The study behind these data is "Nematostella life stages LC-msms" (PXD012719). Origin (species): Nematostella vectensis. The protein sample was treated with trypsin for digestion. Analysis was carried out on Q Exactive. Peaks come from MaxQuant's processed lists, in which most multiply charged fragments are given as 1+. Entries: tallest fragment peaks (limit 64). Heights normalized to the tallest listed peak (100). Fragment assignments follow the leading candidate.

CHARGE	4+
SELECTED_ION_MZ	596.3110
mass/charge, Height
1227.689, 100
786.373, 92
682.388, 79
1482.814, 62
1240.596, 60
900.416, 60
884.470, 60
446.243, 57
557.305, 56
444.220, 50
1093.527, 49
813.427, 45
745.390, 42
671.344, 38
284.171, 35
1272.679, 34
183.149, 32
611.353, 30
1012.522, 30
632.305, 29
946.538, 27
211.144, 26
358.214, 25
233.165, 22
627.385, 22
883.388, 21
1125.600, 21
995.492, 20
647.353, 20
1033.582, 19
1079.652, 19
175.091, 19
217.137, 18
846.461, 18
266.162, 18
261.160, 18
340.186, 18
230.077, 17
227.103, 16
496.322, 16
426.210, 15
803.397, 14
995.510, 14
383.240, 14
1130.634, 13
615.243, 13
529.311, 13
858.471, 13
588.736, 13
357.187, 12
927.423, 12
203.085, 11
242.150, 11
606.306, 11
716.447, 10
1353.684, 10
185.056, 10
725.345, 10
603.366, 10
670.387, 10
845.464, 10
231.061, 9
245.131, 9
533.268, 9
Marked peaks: y2 = 284.171, y3 = 383.240, y4 = 496.322, y5 = 611.353, y6 = 682.388, y7 = 813.427, y8 = 884.470, y9 = 1012.522, y10 = 1125.600, y11 = 1272.679, y13 = 1482.814, b3 = 357.187, b4 = 444.220, b5 = 557.305, b6 = 671.344, b7 = 786.373, b8 = 900.416, y2-H2O = 266.162, y9-NH3 = 995.492, b4-H2O = 426.210, b8-NH3 = 883.388, b10-NH3 = 1093.527, b11-NH3 = 1240.596, b12-NH3 = 1353.684, a5 = 529.311, internal AM-CO = 175.091, internal PI-CO = 183.149, internal AM = 203.085, internal PI = 211.144, internal ND = 230.077, internal IF-CO = 233.165, internal IQ = 242.150, internal IF = 261.160, internal PIF = 358.214, internal PIFIQA = 670.387
Call: RAESLNDNPIFIQAMADIVHK (confidence 99%)
Mods: none
Calculated mass: 2381.2162 Da
Intensity explained: 66%
Bonds covered: 16 of 20
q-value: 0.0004
Precursor neutral mass: 2381.215 Da
Stretches of unproven order: R1-E3, P9-I10, H20-K21